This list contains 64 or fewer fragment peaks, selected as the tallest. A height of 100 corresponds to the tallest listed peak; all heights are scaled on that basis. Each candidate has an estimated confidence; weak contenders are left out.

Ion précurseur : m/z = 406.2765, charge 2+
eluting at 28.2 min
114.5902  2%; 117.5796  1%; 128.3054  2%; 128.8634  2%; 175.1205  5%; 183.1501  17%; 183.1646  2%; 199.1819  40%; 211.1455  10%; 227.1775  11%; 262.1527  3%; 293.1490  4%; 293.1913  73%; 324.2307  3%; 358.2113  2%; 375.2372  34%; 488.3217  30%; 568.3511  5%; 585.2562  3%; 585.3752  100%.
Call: ILPIISR (more likely than not, 65%); LLPLLSR (less likely, 30%)
Leucine and isoleucine cannot be told apart here.
Annotated peaks (top candidate): 175.12 y(1) | 262.15 y(2) | 375.24 y(3) | 488.32 y(4) | 585.38 y(5) | 293.19 y(5)^2+ | 227.18 b(2) | 324.23 b(3) | 358.21 y(3)-17 | 568.35 y(5)-17 | 199.18 a(2) | 183.15 int(LP-28) | 211.15 int(LP)

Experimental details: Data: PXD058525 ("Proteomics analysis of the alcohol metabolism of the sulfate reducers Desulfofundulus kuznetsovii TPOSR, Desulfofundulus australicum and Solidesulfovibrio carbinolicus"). Conditions of this sample: material: cells; genotype: wild type; treatment: electron donor: ethanol; dose: 20 mM; medium: sulfate basal medium with cobalt and vitamin B12; time: mid-exponential phase. The digestion used trypsin. The measurements used Orbitrap Exploris 480 as the mass spectrometer and HCD for fragmentation.